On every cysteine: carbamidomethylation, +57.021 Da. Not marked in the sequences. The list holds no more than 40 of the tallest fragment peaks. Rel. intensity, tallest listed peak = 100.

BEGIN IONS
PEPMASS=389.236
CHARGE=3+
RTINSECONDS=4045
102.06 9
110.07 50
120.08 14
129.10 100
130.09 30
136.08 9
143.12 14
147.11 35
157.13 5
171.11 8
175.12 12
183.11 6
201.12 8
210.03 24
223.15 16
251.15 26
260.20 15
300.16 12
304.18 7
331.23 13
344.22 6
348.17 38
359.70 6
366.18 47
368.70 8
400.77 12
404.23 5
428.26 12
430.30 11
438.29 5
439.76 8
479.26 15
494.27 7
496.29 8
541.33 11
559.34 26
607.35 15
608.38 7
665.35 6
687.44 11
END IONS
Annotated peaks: [(147.11, "y1 +K"), (260.20, "y2 +L"), (331.23, "y3 +A"), (430.30, "y4 +V"), (559.34, "y5 +E"), (687.44, "y6 +K"), (344.22, "y6^2+"), (400.77, "y7^2+ +L"), (251.15, "b2 +HL"), (366.18, "b3 +D"), (479.26, "b4 +L"), (607.35, "b5 +K"), (368.70, "b6^2+ +E"), (129.10, "y1-H2O"), (130.09, "y1-NH3"), (541.33, "y5-H2O"), (348.17, "b3-H2O"), (359.70, "b6-H2O^2+"), (223.15, "a2"), (143.12, "internal VA-CO"), (171.11, "internal VA"), (300.16, "internal EVA"), (102.06, "imm E"), (110.07, "imm H")]
Best hit: HLDLKEVALK (prob. 0.99)
Elemental formula: C53H92N14O15; Monoisotopic mass: 1164.6867 Da; Share of listed intensity explained: 79%; Backbone bonds with an ion: 8 of 9; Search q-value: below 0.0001; Source protein: Atlastin-2 (Atl2, Q6PA06); Organism: Mus musculus; Observed mass: 1164.686 Da

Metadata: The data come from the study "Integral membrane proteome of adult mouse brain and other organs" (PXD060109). Material from Mus musculus was analysed. Label-free quantitative proteomics of integral membrane fractions from brain and other organs of adult wild-type mice, used to compare the abundance of calcium transport systems (PMCA, NCX, SERCA) across tissues. There is one run per tissue. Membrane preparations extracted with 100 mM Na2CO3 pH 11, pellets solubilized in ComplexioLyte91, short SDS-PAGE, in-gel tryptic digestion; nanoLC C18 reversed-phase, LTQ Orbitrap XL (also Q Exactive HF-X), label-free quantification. Sample conditions: genotype: wild type; material: skeletal muscle; extract: integral membrane fraction (carbonate-extracted); time: adult. Protease for the digest: trypsin.